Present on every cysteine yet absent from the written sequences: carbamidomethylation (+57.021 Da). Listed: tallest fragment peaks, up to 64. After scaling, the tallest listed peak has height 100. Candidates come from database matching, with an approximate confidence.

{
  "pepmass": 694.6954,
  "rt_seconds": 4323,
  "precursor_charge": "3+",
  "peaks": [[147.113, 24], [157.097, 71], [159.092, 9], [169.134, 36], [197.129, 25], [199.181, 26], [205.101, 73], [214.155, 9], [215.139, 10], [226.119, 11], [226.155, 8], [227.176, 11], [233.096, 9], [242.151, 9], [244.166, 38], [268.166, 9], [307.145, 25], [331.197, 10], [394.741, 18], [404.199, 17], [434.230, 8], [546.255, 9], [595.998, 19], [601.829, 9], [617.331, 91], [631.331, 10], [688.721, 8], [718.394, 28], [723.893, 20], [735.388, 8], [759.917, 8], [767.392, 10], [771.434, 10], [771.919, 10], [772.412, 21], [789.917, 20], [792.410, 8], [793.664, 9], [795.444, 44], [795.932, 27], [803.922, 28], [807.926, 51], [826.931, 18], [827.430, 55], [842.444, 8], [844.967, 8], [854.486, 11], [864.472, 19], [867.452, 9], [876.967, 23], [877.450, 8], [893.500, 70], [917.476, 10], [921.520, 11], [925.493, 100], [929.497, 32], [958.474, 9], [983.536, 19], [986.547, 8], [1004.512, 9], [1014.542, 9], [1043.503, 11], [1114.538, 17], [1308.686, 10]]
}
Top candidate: TMPVAM(ox)ALLRDVHNLCPK
Match confidence: 0.99
Mods: oxidation on M6; Formula: C89H152N26O25S3; Bonds covered: 8 of 17; Protein: Transcription initiation factor TFIID subunit 2 (TAF2, Q6P1X5); Location: 752-769; Taxon: Homo sapiens; Neutral mass: 2081.064 Da
What each peak is: 147.113 = y1, 205.101 = a2, 226.155 = y2-18, 233.096 = b2, 244.166 = y2, 268.166 = PVA internal, 404.199 = y3, 434.230 = y7(2+), 617.331 = y10-18(2+), 718.394 = y12(2+), 827.430 = y14(2+), 844.967 = y15-64(2+), 867.452 = y7, 876.967 = y15(2+), 893.500 = y16-64(2+), 925.493 = y16(2+)

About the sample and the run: Species sampled: Homo sapiens. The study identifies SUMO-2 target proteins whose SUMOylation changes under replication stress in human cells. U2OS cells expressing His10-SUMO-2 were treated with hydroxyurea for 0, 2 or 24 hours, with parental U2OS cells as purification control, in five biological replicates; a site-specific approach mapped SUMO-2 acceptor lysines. Conditions of this sample: strain: U2OS; treatment: untreated; time: 0 h; extract: His10-SUMO-2 conjugate purification (denaturing). Protease used: trypsin. The experiment used HCD for fragmentation.